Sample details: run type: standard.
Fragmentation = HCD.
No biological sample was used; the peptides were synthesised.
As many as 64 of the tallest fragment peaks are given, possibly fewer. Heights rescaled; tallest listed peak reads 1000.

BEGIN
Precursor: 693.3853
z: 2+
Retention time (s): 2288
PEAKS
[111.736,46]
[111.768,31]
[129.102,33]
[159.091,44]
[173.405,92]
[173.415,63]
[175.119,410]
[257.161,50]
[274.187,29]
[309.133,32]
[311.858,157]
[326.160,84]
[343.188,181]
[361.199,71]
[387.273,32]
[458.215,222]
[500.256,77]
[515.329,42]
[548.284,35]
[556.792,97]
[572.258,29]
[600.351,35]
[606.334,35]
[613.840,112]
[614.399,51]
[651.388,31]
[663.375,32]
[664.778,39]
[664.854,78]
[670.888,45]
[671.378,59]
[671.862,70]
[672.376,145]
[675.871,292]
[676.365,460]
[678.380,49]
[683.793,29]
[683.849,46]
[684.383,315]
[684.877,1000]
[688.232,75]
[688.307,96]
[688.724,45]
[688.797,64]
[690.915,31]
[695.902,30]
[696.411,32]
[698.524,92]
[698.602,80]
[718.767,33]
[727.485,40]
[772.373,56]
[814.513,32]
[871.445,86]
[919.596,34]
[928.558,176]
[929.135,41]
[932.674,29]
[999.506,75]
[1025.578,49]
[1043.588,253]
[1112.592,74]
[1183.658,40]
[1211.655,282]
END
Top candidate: WRDNSLVQLVR 99%
Modified residues: none; Monoisotopic mass: 1384.7575 Da; Error: -1.1 ppm; Precursor neutral mass: 1384.756 Da
Peak annotations: prec-NH3²⁺ = 684.877, y1 = 175.119, prec-H2O²⁺ = 684.383, b10 = 1211.655, y9 = 1043.588, b3 = 458.215, b2 = 343.188, y8 = 928.558, b9²⁺ = 556.792, b7 = 871.445, b2-NH3 = 326.160, b8²⁺ = 500.256, b8 = 999.506, b9 = 1112.592, b6 = 772.373, y5 = 614.399, y2-NH3 = 257.161, y9-H2O = 1025.578, imm W = 159.091, y4 = 515.329, a10 = 1183.658, y6 = 727.485, b10²⁺ = 606.334, b9-NH3²⁺ = 548.284, y10²⁺ = 600.351, y3 = 387.273, y7 = 814.513, b4 = 572.258, y2 = 274.187